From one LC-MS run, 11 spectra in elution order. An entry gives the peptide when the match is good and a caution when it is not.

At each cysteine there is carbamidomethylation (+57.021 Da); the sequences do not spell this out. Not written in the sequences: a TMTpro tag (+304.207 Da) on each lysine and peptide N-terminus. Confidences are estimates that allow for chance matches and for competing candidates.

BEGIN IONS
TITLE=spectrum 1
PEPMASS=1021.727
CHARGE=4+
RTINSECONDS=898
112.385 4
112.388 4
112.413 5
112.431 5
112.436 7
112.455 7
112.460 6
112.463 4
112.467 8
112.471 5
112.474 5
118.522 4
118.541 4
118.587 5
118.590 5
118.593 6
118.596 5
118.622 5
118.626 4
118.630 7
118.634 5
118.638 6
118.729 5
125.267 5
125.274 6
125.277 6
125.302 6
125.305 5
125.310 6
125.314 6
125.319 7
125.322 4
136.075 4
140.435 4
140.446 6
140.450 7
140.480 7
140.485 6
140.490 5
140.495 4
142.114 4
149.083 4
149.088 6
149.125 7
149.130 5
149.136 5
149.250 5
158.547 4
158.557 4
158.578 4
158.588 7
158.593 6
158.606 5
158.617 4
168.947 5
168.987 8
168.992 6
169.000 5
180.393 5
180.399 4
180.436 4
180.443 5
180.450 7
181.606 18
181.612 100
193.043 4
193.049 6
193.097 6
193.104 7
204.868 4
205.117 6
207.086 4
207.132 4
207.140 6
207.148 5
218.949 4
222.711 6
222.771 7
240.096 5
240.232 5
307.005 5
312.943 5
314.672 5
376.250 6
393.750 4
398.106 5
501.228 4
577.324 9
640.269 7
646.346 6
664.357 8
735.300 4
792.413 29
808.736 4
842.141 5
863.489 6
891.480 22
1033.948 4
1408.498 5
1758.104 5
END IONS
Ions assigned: 205.117 = y(2) | 376.250 = b(1) | 577.324 = b(3) | 664.357 = b(4) | 792.413 = b(5) | 891.480 = b(6) | 646.346 = b(4)-H2O | 863.489 = a(6) | 136.075 = imm Y
Candidate sequences:
1) ANSSQVPPNESNTNSEGSYTNASTNSTSVTSSTATVVS with an M+2 precursor | weak

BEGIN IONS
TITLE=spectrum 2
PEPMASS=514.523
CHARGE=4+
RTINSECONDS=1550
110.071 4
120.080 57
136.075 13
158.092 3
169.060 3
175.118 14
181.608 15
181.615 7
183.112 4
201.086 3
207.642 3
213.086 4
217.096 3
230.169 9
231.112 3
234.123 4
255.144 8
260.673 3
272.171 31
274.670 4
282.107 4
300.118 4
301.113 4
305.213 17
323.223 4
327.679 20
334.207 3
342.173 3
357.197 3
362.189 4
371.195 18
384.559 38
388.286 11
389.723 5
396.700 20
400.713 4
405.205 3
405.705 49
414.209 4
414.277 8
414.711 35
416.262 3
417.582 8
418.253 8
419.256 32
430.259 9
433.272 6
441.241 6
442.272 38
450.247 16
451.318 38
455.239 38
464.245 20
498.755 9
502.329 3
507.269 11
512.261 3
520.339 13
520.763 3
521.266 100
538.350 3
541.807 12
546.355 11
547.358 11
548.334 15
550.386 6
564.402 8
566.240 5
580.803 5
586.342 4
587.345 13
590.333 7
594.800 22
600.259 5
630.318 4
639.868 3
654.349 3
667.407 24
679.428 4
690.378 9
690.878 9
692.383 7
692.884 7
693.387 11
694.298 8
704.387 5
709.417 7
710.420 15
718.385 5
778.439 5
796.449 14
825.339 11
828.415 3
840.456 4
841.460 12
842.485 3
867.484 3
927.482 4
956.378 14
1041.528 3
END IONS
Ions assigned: 451.318 = y(1) | 520.339 = y(2) | 260.673 = y(2)(2+) | 667.407 = y(3) | 334.207 = y(3)(2+) | 796.449 = y(4) | 867.484 = y(5) | 442.272 = b(1) | 654.349 = b(3) | 327.679 = b(3)(2+) | 371.195 = b(4)(2+) | 828.415 = b(5) | 414.711 = b(5)(2+) | 927.482 = b(6) | 464.245 = b(6)(2+) | 1041.528 = b(7) | 521.266 = b(7)(2+) | 594.800 = b(8)(2+) | 630.318 = b(9)(2+) | 502.329 = y(2)-H2O | 778.439 = y(4)-H2O | 389.723 = y(4)-H2O(2+) | 362.189 = b(4)-H2O(2+) | 405.705 = b(5)-H2O(2+) | 455.239 = b(6)-H2O(2+) | 512.261 = b(7)-H2O(2+) | 414.277 = a(1) | 201.086 = int. AE | 213.086 = int. PD | 217.096 = int. FS[Dehydrated] | 282.107 = int. PDS-H2O | 300.118 = int. PDS | 600.259 = int. PDSSVN | 110.071 = imm H | 120.080 = imm F | 305.213 = tag ion
Candidate sequences:
1) HPDSSVNFAEFS[Dehydrated]K | strong
Modifications: dehydration on S12
Formula: C81[13C]14H141N19[15N]4O27
Theoretical neutral mass: 2054.0718 Da
Bond coverage: 11 of 12
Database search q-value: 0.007

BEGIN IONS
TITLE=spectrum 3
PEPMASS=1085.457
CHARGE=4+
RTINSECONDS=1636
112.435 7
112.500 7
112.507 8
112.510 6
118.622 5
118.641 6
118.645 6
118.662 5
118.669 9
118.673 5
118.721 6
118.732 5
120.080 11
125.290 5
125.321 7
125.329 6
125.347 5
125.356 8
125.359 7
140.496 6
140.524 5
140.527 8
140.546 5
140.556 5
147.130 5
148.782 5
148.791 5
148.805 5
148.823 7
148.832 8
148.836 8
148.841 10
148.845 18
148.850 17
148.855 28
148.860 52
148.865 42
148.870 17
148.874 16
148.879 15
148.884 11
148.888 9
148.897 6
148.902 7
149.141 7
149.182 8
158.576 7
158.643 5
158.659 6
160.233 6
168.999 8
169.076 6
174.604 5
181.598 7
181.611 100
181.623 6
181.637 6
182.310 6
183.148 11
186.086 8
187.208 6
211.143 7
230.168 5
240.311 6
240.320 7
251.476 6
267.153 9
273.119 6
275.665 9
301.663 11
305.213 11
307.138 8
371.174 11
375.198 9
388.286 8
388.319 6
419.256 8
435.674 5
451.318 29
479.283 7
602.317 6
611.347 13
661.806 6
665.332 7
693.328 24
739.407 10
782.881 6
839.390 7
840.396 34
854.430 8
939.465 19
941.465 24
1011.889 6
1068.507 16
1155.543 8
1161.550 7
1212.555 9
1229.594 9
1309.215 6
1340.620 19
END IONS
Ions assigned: 451.318 = y(1) | 611.347 = y(2) | 739.407 = y(3) | 854.430 = y(4) | 941.465 = y(5) | 1161.550 = y(7) | 419.256 = b(1) | 693.328 = b(3) | 840.396 = b(4) | 939.465 = b(5) | 1068.507 = b(6) | 1155.543 = b(7) | 1212.555 = b(8) | 1340.620 = b(9) | 1011.889 = y(14)-NH3(2+) | 665.332 = a(3) | 273.119 = int. SGQ | 371.174 = int. PIC | 120.080 = imm F | 305.213 = tag ion
Candidate sequences:
1) NNCFVESGQPICGN[Deamidated]GMVEQGEECDCGYSDQCK with an M+1 precursor | moderate

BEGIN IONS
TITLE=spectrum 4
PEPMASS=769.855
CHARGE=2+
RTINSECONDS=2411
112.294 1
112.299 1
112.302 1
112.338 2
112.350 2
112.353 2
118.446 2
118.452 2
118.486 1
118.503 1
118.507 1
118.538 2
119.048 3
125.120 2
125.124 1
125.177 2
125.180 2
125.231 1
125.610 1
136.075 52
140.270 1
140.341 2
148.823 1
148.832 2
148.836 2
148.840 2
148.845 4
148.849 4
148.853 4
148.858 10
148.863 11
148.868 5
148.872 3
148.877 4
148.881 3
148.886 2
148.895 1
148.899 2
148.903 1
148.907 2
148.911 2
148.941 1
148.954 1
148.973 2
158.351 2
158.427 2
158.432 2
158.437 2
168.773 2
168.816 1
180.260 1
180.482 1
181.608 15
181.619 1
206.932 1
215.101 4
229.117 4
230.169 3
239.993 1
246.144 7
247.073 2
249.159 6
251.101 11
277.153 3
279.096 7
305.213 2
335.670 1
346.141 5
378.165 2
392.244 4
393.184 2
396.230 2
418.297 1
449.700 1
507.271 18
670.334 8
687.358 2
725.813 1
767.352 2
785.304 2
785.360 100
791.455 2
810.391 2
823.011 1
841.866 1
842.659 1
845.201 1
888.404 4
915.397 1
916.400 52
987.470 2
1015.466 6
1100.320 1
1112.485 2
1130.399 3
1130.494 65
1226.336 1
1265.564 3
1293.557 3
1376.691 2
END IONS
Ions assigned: 246.144 = y(2) | 392.244 = b(1) | 507.271 = b(2) | 670.334 = b(3) | 785.360 = b(4) | 916.400 = b(5) | 1015.466 = b(6) | 1130.494 = b(7) | 1293.557 = b(8) | 229.117 = y(2)-NH3 | 767.352 = b(4)-H2O | 1112.485 = b(7)-H2O | 888.404 = a(5) | 987.470 = a(6) | 1265.564 = a(8) | 215.101 = int. VD | 247.073 = int. DM | 249.159 = int. YL-CO | 251.101 = int. DY-CO | 277.153 = int. YL | 279.096 = int. DY | 346.141 = int. DMV | 378.165 = int. VDY | 136.075 = imm Y | 305.213 = tag ion
Candidate sequences:
1) SDYDMVDYLN | very strong
Modifications: only the fixed ones
Formula: C61[13C]7H100N12[15N]2O24S
Theoretical neutral mass: 1537.6931 Da
Bond coverage: 8 of 9
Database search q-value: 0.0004
Specificity: one end was not made by the enzyme

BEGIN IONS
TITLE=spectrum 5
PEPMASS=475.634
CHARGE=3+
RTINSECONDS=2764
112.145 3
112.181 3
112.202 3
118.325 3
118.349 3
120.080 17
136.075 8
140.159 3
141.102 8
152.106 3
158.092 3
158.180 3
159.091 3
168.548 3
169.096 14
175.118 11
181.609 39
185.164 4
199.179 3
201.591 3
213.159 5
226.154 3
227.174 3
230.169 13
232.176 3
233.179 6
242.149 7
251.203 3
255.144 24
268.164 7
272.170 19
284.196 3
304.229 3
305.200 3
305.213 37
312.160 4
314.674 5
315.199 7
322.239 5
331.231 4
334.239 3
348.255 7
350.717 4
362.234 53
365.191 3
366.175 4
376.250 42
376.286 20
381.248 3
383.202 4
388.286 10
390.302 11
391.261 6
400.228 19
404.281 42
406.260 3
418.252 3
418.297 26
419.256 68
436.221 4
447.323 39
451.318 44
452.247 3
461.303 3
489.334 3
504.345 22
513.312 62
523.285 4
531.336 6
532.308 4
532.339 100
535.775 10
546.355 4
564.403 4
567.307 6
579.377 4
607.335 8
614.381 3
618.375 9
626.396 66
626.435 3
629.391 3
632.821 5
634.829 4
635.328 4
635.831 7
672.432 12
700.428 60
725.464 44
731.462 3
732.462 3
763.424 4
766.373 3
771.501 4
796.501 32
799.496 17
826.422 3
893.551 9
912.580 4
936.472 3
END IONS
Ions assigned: 175.118 = y(1) | 272.170 = y(2) | 400.228 = y(3) | 513.312 = y(4) | 626.396 = y(5) | 725.464 = y(6) | 796.501 = y(7) | 893.551 = y(8) | 419.256 = b(1) | 532.339 = b(2) | 629.391 = b(3) | 700.428 = b(4) | 799.496 = b(5) | 912.580 = b(6) | 158.092 = y(1)-NH3 | 255.144 = y(2)-NH3 | 383.202 = y(3)-NH3 | 391.261 = a(1) | 504.345 = a(2) | 672.432 = a(4) | 771.501 = a(5) | 141.102 = int. PA-CO | 169.096 = int. PA | 185.164 = int. VL-CO | 199.179 = int. LL-CO | 213.159 = int. VL | 227.174 = int. LL | 242.149 = int. LQ | 268.164 = int. PAV | 284.196 = int. AVL | 381.248 = int. LPAV | 305.213 = tag ion
Candidate sequences:
1) NLPAVLLQPR | very strong
Modifications: only the fixed ones
Formula: C59[13C]7H114N16[15N]2O16
Theoretical neutral mass: 1423.8836 Da
Bond coverage: 9 of 9
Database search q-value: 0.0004
Specificity: one end was not made by the enzyme

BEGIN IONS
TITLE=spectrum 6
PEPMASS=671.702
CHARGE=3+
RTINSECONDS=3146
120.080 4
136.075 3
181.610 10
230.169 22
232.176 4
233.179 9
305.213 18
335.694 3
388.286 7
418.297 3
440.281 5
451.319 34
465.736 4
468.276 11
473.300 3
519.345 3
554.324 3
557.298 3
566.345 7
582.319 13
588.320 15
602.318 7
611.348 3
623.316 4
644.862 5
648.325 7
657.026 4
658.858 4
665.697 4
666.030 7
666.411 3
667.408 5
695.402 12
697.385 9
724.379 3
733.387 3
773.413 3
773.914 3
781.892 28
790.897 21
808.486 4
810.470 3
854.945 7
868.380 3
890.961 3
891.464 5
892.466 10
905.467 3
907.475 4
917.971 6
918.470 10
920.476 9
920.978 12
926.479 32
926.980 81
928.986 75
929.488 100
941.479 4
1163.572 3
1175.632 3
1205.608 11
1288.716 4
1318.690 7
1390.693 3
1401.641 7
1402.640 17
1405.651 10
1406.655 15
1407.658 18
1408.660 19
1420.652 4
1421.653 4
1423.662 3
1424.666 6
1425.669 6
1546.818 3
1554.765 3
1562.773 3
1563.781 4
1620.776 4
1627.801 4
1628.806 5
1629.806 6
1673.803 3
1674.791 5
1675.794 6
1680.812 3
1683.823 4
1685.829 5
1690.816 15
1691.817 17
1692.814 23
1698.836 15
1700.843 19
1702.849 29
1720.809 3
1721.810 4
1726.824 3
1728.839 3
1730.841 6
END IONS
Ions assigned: -
Candidate sequences: unassigned

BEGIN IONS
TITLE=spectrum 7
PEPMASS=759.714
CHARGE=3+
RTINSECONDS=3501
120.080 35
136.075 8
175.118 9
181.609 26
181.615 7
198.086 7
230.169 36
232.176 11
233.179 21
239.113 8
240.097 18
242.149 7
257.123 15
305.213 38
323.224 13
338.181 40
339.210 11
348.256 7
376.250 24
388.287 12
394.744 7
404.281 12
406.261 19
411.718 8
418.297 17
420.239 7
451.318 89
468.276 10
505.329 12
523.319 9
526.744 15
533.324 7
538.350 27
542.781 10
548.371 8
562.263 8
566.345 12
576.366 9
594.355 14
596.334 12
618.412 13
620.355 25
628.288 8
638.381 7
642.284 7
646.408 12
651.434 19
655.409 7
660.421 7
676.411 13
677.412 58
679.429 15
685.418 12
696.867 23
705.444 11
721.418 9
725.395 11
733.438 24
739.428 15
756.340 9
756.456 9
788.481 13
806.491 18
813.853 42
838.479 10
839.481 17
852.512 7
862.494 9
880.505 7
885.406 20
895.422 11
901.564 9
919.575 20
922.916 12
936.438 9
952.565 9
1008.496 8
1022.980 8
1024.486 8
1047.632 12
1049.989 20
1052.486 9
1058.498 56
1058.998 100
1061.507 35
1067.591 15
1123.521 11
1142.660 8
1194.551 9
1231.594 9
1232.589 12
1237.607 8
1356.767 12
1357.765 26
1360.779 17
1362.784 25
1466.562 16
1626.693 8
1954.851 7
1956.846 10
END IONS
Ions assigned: 451.318 = y(1) | 538.350 = y(2) | 651.434 = y(3) | 696.867 = y(10)(2+) | 936.438 = y(14)(2+) | 406.261 = b(1) | 885.406 = b(5) | 1626.693 = b(12) | 120.080 = imm F | 305.213 = tag ion
Candidate sequences:
1) TCGFDFTGAVEDISK with a sodium ion in place of a proton (+21.982 Da); the site is not settled | weak

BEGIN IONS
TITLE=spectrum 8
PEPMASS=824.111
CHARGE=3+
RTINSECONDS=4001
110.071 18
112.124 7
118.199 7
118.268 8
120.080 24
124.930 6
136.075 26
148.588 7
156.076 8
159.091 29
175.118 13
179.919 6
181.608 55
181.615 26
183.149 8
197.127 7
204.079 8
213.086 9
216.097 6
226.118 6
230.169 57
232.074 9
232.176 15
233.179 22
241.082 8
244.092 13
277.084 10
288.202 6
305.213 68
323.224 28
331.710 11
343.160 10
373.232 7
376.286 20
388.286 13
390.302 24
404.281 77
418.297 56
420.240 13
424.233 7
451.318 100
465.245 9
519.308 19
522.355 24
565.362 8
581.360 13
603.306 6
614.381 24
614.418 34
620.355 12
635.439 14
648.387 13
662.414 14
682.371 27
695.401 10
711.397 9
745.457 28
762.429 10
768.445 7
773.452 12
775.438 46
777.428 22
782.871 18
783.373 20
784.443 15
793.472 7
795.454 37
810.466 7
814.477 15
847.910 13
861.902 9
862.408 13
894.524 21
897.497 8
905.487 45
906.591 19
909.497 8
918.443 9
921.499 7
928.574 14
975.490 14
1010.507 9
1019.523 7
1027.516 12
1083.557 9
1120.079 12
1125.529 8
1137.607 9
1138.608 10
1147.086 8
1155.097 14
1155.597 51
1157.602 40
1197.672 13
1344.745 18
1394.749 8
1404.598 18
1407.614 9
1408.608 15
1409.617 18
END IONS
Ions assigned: 451.318 = y(1) | 522.355 = y(2) | 635.439 = y(3) | 906.591 = y(6) | 1197.672 = y(9) | 1344.745 = y(10) | 418.297 = b(1) | 581.360 = b(2) | 695.401 = b(3) | 1027.516 = b(6) | 390.302 = a(1) | 120.080 = imm F | 136.075 = imm Y | 305.213 = tag ion
Candidate sequences:
1) LYNTCAVFGPDGTLLAK with a sodium ion in place of a proton (+21.982 Da) (unlocalised) | strong

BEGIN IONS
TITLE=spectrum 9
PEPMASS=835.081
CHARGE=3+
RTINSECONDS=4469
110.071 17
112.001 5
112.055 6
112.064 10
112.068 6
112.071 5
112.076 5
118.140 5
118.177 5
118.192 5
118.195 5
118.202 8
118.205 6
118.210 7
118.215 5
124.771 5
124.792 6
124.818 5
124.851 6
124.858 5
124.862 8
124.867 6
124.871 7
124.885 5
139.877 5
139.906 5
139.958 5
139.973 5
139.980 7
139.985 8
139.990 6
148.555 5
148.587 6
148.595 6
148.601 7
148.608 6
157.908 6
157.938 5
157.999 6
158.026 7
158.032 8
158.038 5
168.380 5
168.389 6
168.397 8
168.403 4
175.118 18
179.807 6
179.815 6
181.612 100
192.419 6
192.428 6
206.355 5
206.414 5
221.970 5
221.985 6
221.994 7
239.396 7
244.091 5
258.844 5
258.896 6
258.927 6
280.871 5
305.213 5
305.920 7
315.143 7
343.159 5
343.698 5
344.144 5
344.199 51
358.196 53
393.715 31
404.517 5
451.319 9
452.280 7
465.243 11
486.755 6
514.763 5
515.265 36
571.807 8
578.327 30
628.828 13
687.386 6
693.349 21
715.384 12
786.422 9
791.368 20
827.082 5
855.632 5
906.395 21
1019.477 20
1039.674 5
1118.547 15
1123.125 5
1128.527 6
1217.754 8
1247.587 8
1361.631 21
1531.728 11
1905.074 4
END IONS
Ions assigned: 175.118 = y(1) | 791.368 = y(6) | 906.395 = y(7) | 1019.477 = y(8) | 1118.547 = y(9) | 1247.587 = y(10) | 1361.631 = y(11) | 1531.728 = y(13) | 465.243 = b(1) | 578.327 = b(2) | 715.384 = b(3) | 358.196 = b(3)(2+) | 786.422 = b(4) | 393.715 = b(4)(2+) | 486.755 = b(5)(2+) | 515.265 = b(6)(2+) | 571.807 = b(7)(2+) | 628.828 = b(8)(2+) | 693.349 = b(9)(2+) | 687.386 = a(3) | 315.143 = int. AWG | 343.159 = int. NEV | 344.144 = int. DEV | 110.071 = imm H | 305.213 = tag ion
Candidate sequences:
1) CLHAWGLNEVLDEVCLDR | very strong
Modifications: only the fixed ones
Formula: C102[13C]7H172N28[15N]2O33S2
Theoretical neutral mass: 2502.2320 Da
Bond coverage: 13 of 17
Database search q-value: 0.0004
Specificity: one end was not made by the enzyme

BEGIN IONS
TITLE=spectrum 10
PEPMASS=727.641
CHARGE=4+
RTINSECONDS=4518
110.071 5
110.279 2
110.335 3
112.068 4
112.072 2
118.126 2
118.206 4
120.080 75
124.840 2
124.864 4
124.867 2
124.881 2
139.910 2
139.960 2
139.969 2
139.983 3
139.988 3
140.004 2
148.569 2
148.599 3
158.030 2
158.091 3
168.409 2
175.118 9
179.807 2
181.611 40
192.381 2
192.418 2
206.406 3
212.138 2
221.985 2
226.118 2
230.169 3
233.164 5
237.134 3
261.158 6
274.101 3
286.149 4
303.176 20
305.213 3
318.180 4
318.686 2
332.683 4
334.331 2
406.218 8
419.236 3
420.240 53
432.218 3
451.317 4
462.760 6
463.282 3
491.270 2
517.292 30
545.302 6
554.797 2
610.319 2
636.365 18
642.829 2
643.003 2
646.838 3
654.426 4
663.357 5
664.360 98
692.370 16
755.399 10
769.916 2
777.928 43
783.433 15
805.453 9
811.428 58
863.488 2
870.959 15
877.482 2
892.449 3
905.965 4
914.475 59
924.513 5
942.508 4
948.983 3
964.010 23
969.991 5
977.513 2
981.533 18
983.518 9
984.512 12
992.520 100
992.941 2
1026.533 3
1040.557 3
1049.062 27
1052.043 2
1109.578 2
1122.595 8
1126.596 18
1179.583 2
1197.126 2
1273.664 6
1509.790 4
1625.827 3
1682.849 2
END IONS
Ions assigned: 175.118 = y(1) | 303.176 = y(2) | 432.218 = y(3) | 545.302 = y(4) | 692.370 = y(5) | 805.453 = y(6) | 942.508 = y(7) | 1126.596 = y(9) | 1273.664 = y(10) | 777.928 = y(12)(2+) | 870.959 = y(14)(2+) | 914.475 = y(15)(2+) | 964.010 = y(16)(2+) | 643.003 = y(16)(3+) | 992.520 = y(17)(2+) | 1049.062 = y(18)(2+) | 1122.595 = y(19)(2+) | 420.240 = b(1) | 517.292 = b(2) | 664.360 = b(3) | 811.428 = b(4) | 924.513 = b(5) | 981.533 = b(6) | 983.518 = b(15)(2+) | 1052.043 = b(16)(2+) | 158.091 = y(1)-NH3 | 286.149 = y(2)-NH3 | 1109.578 = y(9)-NH3 | 554.797 = y(9)-H2O(2+) | 905.965 = y(15)-NH3(2+) | 1040.557 = y(18)-NH3(2+) | 636.365 = a(3) | 783.433 = a(4) | 233.164 = int. FL-CO | 261.158 = int. FL | 274.101 = int. SGE | 318.180 = int. FLG | 110.071 = imm H | 120.080 = imm F | 305.213 = tag ion
Candidate sequences:
1) DPFFLGVSGEPR[Dimethyl]FPSHLFLEQR | strong
Modifications: dimethylation on R12
Formula: C131[13C]7H204N32[15N]2O35
Theoretical neutral mass: 2906.5404 Da
Bond coverage: 18 of 21

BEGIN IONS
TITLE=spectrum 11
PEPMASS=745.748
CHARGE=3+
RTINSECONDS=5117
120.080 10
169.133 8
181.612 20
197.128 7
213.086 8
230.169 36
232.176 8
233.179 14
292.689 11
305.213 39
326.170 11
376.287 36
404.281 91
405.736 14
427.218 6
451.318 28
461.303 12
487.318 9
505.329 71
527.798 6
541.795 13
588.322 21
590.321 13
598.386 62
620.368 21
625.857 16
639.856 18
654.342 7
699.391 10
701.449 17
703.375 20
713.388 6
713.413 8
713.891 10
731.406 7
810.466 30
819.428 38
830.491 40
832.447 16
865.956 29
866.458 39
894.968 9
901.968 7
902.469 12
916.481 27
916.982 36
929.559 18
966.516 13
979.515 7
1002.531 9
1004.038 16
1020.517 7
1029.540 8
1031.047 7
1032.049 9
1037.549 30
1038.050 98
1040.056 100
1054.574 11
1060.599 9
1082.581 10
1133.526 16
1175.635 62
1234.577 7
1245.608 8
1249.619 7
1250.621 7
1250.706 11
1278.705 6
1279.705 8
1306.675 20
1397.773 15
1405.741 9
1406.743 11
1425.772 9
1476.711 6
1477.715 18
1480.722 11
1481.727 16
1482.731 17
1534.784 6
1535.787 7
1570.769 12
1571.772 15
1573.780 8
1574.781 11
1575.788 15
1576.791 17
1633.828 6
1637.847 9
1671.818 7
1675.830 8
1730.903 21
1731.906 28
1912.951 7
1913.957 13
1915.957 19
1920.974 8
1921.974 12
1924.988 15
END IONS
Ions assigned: -
Candidate sequences: unassigned

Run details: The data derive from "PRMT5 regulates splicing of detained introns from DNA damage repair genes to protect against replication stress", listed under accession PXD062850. Organism: Homo sapiens. The peptides result from digestion with trypsin. Acquired on Orbitrap Eclipse with HCD.